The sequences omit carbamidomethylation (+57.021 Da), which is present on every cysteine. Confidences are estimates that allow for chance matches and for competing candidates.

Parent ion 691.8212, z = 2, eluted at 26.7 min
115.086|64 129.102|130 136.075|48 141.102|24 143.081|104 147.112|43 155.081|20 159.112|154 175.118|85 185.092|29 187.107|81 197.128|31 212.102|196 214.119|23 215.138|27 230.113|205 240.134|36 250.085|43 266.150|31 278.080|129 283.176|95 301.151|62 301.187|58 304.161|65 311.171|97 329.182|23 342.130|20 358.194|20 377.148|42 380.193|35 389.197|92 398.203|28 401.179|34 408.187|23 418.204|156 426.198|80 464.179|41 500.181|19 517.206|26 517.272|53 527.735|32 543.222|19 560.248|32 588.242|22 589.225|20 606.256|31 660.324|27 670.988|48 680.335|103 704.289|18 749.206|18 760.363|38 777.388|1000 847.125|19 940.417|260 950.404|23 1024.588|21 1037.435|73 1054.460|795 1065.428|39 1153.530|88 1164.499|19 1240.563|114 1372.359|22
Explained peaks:
* 175.118 = y1
* 304.161 = y2
* 418.204 = y3
* 517.272 = y4
* 680.335 = y5
* 777.388 = y6
* 389.197 = y6^2
* 940.417 = y7
* 1054.460 = y8
* 527.735 = y8^2
* 1153.530 = y9
* 1240.563 = y10
* 143.081 = b2
* 230.113 = b3
* 329.182 = b4
* 606.256 = b6
* 401.179 = y3-17
* 760.363 = y6-17
* 380.193 = y6-18^2
* 1037.435 = y8-17
* 212.102 = b3-18
* 311.171 = b4-18
* 426.198 = b5-17
* 588.242 = b6-18
* 589.225 = b6-17
* 115.086 = a2
* 301.187 = a4
* 159.112 = internal-SV-28
* 187.107 = internal-SV
* 214.119 = internal-VN
* 250.085 = internal-NM[Dioxidation]-28
* 278.080 = internal-NM[Dioxidation]
* 301.151 = internal-SVN
* 377.148 = internal-VNM[Dioxidation]
* 464.179 = internal-SVNM[Dioxidation]
* 136.075 = imm Y
Call: AASVNM[Dioxidation]PYVNER
Conf.: 90%
PTMs: dioxidation on M6
Chemical formula: C57H91N17O21S
Calculated mass: 1381.6296 Da
Error: -1.3 ppm
Share of listed intensity explained: 83%
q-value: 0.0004

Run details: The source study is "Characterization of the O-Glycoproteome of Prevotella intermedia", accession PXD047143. This sample is of Prevotella intermedia ATCC 25611 = DSM 20706 origin. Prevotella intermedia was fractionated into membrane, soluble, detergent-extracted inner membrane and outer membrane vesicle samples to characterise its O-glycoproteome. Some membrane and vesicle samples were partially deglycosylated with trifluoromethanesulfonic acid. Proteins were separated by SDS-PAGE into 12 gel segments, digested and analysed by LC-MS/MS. Experimental condition: strain: ATCC 25611. Protease used: trypsin. MS used: Orbitrap Fusion Lumos.